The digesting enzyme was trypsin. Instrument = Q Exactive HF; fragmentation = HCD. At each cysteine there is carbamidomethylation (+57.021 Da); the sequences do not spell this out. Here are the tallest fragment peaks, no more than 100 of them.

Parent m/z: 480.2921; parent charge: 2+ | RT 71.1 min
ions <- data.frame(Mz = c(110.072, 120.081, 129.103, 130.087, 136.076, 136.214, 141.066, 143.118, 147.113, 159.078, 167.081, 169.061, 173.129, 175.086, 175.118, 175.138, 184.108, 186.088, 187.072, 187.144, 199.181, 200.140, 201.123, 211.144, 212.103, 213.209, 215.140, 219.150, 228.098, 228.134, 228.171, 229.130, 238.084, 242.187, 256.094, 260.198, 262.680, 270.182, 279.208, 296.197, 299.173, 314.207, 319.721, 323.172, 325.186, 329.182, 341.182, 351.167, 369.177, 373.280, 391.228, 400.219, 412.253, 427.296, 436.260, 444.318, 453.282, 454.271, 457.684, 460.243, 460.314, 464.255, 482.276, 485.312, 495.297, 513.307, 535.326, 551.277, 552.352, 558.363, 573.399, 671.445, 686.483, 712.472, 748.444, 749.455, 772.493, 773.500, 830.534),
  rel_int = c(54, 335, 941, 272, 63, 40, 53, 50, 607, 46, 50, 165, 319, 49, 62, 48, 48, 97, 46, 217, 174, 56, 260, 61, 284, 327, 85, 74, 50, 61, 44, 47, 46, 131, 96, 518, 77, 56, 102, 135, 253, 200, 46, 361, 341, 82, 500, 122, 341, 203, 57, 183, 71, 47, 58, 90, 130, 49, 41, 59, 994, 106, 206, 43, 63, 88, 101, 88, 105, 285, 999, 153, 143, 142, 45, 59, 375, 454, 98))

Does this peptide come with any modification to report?
No reportable modification.

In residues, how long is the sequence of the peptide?
9 residues in total.

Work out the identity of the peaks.
- 129.103: y1-H2O+
- 130.087: y1-NH3+
- 147.113: y1+
- 159.078: a2+
- 169.061: b2-H2O+
- 187.072: b2+
- 242.187: y2-H2O+
- 256.094: b3-H2O+
- 260.198: y2+
- 296.197: int SLL-H2O
- 314.207: int SLL
- 369.177: b4-H2O+
- 373.280: y3+
- 460.314: y4+
- 573.399: y5+
- 686.483: y6+
- 830.534: y8+

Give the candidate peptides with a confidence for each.
EGSLLSLLK
Estimated probability: 99%
Other contenders: nothing close

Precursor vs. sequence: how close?
m/z calculated: 480.2922. Resulting error: -0.3 ppm.